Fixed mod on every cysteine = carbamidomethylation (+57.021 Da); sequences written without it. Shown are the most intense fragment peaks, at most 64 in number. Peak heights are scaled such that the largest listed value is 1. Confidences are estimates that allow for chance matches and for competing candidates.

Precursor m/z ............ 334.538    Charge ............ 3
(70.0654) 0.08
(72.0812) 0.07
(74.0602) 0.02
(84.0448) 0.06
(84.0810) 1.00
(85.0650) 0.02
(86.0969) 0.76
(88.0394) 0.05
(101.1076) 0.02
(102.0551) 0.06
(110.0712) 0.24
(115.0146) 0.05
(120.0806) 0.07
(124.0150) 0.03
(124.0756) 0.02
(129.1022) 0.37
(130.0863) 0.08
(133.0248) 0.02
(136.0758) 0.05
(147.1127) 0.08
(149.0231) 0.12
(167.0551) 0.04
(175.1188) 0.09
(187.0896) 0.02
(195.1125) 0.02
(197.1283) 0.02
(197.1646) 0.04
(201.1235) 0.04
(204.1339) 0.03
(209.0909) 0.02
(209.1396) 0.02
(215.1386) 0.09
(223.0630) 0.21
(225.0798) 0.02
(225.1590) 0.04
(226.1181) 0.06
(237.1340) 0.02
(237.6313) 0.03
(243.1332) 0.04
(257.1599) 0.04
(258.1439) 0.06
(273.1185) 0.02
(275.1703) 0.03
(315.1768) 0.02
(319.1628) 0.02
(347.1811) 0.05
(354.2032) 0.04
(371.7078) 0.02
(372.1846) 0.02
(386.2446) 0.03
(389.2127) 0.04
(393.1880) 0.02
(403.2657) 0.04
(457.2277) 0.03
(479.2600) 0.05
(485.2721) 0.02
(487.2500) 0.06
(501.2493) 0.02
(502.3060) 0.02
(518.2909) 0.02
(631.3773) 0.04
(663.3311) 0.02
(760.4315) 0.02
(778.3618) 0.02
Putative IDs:
- KLELDKQK - 99%
Molecular formula: C44H80N12O14 | Theoretical neutral mass: 1000.5917 Da | Bonds covered: 6 of 7 | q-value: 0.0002 | Taxon: Schistosoma mansoni | Residues the ladder does not order: K1-L2
What each peak is: y1+ (147.1127); y1++ (74.0602); y2+ (275.1703); y3+ (403.2657); y4+ (518.2909); y5+ (631.3773); y6+ (760.4315); y1-H2O+ (129.1022); y1-NH3+ (130.0863); y2-H2O+ (257.1599); y2-NH3+ (258.1439); y3-NH3+ (386.2446); y6-H2O++ (371.7078); b2-NH3+ (225.1590); b3-NH3+ (354.2032); a1+ (101.1076); int. DKQ (372.1846); int. LDKQ (485.2721); imm E-H2O (84.0448); imm K-NH3 (84.0810); imm L/I (86.0969); imm D (88.0394); imm E (102.0551)

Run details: Biological source: Schistosoma mansoni. Experimental condition: material: male posterior third (back end); time: adult, 45 days after mouse infection; sex: male. Digestion of the proteins employed trypsin.